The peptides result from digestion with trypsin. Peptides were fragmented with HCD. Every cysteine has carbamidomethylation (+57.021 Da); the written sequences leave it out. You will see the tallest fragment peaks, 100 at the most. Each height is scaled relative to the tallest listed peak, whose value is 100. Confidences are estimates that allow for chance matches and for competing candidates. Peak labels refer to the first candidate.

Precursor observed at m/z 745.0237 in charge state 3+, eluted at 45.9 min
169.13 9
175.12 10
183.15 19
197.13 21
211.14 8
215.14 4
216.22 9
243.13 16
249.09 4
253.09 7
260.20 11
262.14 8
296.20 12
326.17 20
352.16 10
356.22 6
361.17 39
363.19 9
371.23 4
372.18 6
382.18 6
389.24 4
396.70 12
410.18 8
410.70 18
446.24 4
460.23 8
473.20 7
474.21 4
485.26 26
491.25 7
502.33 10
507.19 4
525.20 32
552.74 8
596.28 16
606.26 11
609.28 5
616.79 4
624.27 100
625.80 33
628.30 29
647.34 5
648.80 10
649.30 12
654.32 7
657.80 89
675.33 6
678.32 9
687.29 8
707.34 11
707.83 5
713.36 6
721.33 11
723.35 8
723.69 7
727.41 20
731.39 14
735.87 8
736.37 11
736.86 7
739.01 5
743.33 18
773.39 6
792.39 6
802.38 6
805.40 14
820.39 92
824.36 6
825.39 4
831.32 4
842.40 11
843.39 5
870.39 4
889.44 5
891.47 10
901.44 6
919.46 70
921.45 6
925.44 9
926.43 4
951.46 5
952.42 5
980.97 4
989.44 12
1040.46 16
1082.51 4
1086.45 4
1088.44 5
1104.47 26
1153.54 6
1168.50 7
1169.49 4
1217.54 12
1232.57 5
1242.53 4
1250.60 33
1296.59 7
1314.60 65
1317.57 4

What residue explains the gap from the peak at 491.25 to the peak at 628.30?
The spacing comes out at 137.05. That corresponds to histidine (H), residue mass 137.06.

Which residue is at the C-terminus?
The residue is lysine (K).

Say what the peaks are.
262.14 is y2 +DK | 363.19 is y3 +T | 491.25 is y4 +Q | 628.30 is y5 +H | 743.33 is y6 +D | 842.40 is y7 +V | 989.44 is y8 +M(+15.99) | 1104.47 is y9 +D | 552.74 is y9(2+) | 1217.54 is y10 +L | 609.28 is y10(2+) | 1314.60 is y11 +P | 657.80 is y11(2+) | 707.34 is y12(2+) +V | 805.40 is y14(2+) +PV | 980.97 is y17(2+) +HDV | 654.32 is y17(3+) | 410.18 is b4 | 525.20 is b5 +D | 624.27 is b6 +V | 721.33 is b7 +P | 361.17 is b7(2+) | 820.39 is b8 +V | 410.70 is b8(2+) | 919.46 is b9 +V | 460.23 is b9(2+) | 474.21 is y4-NH3 | 1040.46 is y9-CH4SO | 1086.45 is y9-H2O | 1250.60 is y11-CH4SO | 1296.59 is y11-H2O | 625.80 is y11-CH4SO(2+) | 648.80 is y11-H2O(2+) | 675.33 is y12-CH4SO(2+) | 507.19 is b5-H2O | 606.26 is b6-H2O | 352.16 is b7-H2O(2+) | 802.38 is b8-H2O | 736.86 is b14-H2O(2+) | 382.18 is a4 | 596.28 is a6 | 891.47 is a9 | 723.69 is precursor-CH4SO(3+) | 739.01 is precursor-H2O(3+) | 169.13 is internal VP-CO | 183.15 is internal PL-CO | 197.13 is internal VP | 211.14 is internal PL | 253.09 is internal HD | 296.20 is internal VPV | 326.17 is internal PLD | 473.20 is internal PLDM(+15.99) | 649.30 is y11-H2O(2+) isotope

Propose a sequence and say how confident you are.
GSQHDVPVVPLDM(+15.99)VDHQTDK (firm)